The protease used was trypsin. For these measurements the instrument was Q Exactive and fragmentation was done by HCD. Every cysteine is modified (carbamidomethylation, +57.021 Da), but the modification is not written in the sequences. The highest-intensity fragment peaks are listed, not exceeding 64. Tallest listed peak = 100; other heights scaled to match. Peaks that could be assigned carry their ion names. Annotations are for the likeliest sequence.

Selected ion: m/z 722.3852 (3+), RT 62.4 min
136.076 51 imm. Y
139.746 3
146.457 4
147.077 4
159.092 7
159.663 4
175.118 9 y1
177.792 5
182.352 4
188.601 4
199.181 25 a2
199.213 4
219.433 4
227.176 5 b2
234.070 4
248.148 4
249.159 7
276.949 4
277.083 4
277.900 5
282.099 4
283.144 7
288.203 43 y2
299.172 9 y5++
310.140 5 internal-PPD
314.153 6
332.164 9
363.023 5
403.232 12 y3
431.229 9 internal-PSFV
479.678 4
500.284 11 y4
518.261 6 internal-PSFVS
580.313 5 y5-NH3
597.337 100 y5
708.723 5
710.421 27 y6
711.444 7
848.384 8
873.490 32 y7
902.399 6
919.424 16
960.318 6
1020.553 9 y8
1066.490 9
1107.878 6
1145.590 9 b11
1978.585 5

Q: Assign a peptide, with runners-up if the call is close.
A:
1. LLPSFVSSENAFYLPPDLR	near certain, 99%